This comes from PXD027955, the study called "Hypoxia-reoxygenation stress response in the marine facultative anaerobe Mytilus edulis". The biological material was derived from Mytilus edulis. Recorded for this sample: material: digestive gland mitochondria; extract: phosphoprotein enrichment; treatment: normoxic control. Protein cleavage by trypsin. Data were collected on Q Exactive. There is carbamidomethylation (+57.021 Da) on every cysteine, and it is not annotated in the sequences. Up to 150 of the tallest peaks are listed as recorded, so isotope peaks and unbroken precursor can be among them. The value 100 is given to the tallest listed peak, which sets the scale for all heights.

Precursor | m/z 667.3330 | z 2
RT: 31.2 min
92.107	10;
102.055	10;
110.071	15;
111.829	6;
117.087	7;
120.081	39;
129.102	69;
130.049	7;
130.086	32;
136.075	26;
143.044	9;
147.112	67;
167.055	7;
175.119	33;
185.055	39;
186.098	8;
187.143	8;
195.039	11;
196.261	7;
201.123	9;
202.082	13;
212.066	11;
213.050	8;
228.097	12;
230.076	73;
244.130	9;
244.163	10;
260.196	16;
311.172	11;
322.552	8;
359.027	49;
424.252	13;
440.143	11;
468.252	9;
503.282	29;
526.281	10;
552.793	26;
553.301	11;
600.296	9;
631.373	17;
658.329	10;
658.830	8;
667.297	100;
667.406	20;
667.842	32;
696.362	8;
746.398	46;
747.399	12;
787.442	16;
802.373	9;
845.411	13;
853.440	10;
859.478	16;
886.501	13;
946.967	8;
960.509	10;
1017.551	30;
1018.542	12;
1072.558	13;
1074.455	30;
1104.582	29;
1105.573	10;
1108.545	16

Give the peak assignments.
y1 = 147.112 | y2 = 260.196 | y4 = 503.282 | y5 = 631.373 | y6 = 746.398 | y7 = 859.478 | y9 = 1017.551 | y10 = 1104.582 | y10++ = 552.793 | b2 = 230.076 | b10 = 1074.455 | y1-H2O = 129.102 | y1-NH3 = 130.086 | b2-H2O = 212.066 | b2-NH3 = 213.050 | a2 = 202.082 | p-H2O++ = 658.329 | int DK = 244.130 | imm. E = 102.055 | p-H2O++ isotope = 658.830 | y6 isotope = 747.399

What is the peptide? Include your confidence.
DNSGTIDKNELK
P(correct): 99%